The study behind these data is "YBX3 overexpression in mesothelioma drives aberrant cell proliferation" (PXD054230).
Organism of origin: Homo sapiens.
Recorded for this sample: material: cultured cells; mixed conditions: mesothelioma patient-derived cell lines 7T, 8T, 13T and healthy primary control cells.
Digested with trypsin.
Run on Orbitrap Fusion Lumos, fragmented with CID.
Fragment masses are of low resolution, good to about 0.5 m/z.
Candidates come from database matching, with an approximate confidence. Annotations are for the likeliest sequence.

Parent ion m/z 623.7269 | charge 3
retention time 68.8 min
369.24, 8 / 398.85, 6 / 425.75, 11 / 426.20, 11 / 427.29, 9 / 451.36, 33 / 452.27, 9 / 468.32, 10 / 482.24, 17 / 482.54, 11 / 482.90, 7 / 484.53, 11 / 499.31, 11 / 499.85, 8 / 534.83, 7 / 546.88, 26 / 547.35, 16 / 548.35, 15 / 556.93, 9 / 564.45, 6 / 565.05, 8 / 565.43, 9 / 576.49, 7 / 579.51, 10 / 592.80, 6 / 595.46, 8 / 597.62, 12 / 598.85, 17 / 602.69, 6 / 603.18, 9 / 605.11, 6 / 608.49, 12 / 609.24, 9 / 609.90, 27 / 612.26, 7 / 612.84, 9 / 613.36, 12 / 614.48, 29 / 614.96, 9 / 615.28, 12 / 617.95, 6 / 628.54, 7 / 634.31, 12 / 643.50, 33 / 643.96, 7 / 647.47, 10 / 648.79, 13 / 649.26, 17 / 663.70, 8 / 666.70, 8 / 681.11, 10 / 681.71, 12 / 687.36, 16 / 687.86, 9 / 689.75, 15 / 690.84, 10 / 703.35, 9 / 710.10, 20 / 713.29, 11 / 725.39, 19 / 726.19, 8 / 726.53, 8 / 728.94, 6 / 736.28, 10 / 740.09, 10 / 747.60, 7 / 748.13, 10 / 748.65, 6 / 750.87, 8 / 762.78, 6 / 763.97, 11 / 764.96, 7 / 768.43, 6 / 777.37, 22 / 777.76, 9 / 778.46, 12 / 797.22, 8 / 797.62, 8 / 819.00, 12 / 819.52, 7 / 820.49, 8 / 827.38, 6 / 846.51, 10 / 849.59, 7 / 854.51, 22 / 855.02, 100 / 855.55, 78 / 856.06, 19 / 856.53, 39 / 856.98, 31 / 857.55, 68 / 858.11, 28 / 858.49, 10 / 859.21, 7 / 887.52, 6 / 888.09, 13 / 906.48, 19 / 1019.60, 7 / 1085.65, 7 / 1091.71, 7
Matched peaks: 451.36 y1 +K[TMTpro], 614.48 y2 +Y, 777.37 y3 +Y, 906.48 y4 +E, 1019.60 y5 +I, 369.24 b1(2+) +[TMTpro]-K[TMTpro], 482.54 b3(2+) +LI, 546.88 b4(2+) +E, 628.54 b5(2+) +Y, 710.10 b6(2+) +Y, 452.27 y1 M+1
Sequence: [TMTpro]-K[TMTpro]LIEYYK[TMTpro]
Confidence: very likely, 90%
Modified residues: a TMTpro tag on the N-terminus, a TMTpro tag on K1 and a TMTpro tag on K7
Formula: C71[13C]21H148N12[15N]6O21
Calculated mass: 1868.1593 Da
Error: -0.2 ppm
Share of listed intensity explained: 14%
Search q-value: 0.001
Protein: Glucosamine-6-phosphate deaminase 1 (GNPDA1, P46926)
Location: 51-57
Species: Homo sapiens
Measured neutral mass: 1868.159 Da